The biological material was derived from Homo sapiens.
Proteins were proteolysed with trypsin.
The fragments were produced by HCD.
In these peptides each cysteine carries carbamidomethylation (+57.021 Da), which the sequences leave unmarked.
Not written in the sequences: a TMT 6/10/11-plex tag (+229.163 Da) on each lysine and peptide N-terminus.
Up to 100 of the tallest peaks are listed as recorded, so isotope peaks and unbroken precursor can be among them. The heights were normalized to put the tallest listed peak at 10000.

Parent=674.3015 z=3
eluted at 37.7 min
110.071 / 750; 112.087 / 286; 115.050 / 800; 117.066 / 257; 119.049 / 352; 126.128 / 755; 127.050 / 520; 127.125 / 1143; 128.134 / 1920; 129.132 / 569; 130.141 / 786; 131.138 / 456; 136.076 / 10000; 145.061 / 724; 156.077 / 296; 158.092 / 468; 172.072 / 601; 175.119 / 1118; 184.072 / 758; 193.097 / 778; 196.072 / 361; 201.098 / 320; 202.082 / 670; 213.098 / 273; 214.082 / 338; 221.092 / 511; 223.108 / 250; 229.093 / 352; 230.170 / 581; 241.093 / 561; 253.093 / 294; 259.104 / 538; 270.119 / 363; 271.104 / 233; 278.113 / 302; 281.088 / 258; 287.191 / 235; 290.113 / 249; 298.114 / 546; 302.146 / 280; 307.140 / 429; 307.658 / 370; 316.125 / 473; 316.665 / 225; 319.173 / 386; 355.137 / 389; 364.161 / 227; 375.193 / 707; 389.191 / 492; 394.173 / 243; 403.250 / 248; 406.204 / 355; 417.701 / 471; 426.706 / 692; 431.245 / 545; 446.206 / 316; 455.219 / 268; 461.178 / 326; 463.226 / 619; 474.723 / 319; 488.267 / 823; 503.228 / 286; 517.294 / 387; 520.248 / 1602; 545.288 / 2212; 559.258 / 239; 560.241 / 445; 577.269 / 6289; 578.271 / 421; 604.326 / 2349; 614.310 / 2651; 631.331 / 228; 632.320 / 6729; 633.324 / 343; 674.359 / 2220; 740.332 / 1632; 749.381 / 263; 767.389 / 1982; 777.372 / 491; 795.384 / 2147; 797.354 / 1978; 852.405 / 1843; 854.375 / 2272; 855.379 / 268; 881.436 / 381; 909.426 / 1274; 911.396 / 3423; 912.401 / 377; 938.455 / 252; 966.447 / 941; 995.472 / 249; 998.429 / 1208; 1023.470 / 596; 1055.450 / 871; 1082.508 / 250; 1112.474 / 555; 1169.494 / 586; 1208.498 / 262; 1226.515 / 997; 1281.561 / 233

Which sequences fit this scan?
1. GGSGGSYGGGGSGGGYGGGSGSR (99%)

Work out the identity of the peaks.
175.12 is y_1; 319.17 is y_3; 406.20 is y_4; 463.23 is y_5; 520.25 is y_6; 577.27 is y_7; 740.33 is y_8; 797.35 is y_9; 854.38 is y_10; 911.40 is y_11; 998.43 is y_12; 1055.45 is y_13; 1112.47 is y_14; 1169.49 is y_15; 1226.52 is y_16; 287.19 is b_1; 431.25 is b_3; 488.27 is b_4; 545.29 is b_5; 632.32 is b_6; 795.38 is b_7; 852.41 is b_8; 909.43 is b_9; 966.45 is b_10; 1023.47 is b_11; 1281.56 is b_15; 158.09 is y_1-NH3; 302.15 is y_3-NH3; 559.26 is y_7-H2O; 560.24 is y_7-NH3; 1208.50 is y_16-H2O; 614.31 is b_6-H2O; 777.37 is b_7-H2O; 403.25 is a_3; 517.29 is a_5; 604.33 is a_6; 767.39 is a_7; 881.44 is a_9; 938.46 is a_10; 995.47 is a_11; 115.05 is internal GG; 117.07 is internal GS-CO; 127.05 is internal GS-H2O; 145.06 is internal GS; 172.07 is internal GGG; 184.07 is internal GSG-H2O; 193.10 is internal YG-CO; 202.08 is internal GSG; 221.09 is internal YG; 229.09 is internal GGGG; 259.10 is internal GSGG; 278.11 is internal YGG; 112.09 is Imm-R-NH3; 136.08 is Imm-Y; 230.17 is tag ion; 126.13 is tag reporter; 127.13 is tag reporter; 128.13 is tag reporter; 129.13 is tag reporter; 130.14 is tag reporter; 131.14 is tag reporter; 578.27 is y_7 isotope; 633.32 is b_6 isotope; 855.38 is y_10 isotope; 912.40 is y_11 isotope

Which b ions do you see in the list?
b1, b3, b4, b5, b6, b7, b8, b9, b10, b11 and b15.

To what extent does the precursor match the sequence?
Computed m/z 674.3017, giving -0.3 ppm error.

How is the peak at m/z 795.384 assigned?
You are looking at b_7 at m/z 795.384, which corresponds to the first 7 residues (GGSGGSY), charge 1+.